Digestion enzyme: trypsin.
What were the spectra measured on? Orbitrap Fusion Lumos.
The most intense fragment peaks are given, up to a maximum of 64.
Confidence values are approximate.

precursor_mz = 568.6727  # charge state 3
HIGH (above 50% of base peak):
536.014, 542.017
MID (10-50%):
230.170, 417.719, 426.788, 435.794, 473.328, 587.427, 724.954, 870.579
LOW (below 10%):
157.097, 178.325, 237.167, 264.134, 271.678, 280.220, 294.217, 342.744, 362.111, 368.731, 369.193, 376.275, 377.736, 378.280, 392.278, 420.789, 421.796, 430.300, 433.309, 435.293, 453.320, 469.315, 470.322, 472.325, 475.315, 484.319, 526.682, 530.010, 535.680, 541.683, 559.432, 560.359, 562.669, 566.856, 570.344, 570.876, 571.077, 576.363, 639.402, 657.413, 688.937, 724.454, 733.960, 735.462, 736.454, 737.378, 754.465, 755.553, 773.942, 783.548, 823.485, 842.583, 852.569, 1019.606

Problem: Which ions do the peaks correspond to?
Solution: 376.275 y1, 473.328 y2, 237.167 y2++, 737.378 y4, 369.193 y4++, 417.719 y5++, 587.427 b1, 294.217 b1++, 342.744 b2++, 783.548 b3, 392.278 b3++, 870.579 b4, 435.794 b4++, 484.319 b5++, 271.678 y3-H3PO4++, 639.402 y4-H3PO4, 736.454 y5-H3PO4, 368.731 y5-H3PO4++, 823.485 y6-H3PO4, 1019.606 y8-H3PO4, 852.569 b4-H2O, 426.788 b4-H2O++, 475.315 b5-H2O++, 559.432 a1, 755.553 a3, 842.583 a4, 536.014 prec-H3PO4+++, 562.669 prec-H2O+++, 362.111 PPS(+79.97) internal, 230.170 tag ion

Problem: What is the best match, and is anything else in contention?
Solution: (+229.16)-K(+229.16)PVSPPS(+79.97)PK(+229.16)
Estimated confidence: 0.95
Also possible: none in contention

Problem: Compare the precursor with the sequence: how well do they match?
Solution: We calculate m/z 568.6737, so the error is -1.7 ppm.